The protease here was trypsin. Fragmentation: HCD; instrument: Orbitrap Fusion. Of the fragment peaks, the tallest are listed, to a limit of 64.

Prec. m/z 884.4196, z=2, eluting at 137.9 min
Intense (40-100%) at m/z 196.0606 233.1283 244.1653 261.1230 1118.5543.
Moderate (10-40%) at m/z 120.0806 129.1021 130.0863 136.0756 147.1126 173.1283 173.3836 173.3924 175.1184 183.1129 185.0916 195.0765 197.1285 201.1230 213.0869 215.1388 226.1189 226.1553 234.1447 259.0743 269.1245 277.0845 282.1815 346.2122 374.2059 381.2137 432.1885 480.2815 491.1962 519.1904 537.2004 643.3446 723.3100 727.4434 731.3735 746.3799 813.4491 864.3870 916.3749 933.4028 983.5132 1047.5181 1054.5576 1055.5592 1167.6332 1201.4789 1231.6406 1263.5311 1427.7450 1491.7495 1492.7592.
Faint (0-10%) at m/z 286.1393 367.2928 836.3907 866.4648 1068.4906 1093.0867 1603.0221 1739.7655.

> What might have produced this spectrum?
- EM(ox)PYIASM(ox)GIYVFSK (high)

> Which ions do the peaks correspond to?
147.11,y(1)+
234.14,y(2)+
381.21,y(3)+
480.28,y(4)+
643.34,y(5)+
813.45,y(7)+
1047.52,y(9)+
1118.55,y(10)+
1231.64,y(11)+
1491.75,y(13)+
746.38,y(13)++
277.08,b(2)+
537.20,b(4)+
129.10,y(1)-H2O+
130.09,y(1)-NH3+
983.51,y(9)-CH4SO+
1054.56,y(10)-CH4SO+
1167.63,y(11)-CH4SO+
213.09,b(2)-CH4SO+
259.07,b(2)-H2O+
519.19,b(4)-H2O+
374.21,int PYI
120.08,immonium F
136.08,immonium Y
1492.76,y(13)+ isotope

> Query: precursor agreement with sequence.
The calculated m/z comes out at 884.4202, for an error of -0.7 ppm.

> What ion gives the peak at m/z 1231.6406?
m/z 1231.6406: y(11)+, the last 11 residues (IASMGIYVFSK), charge 1+.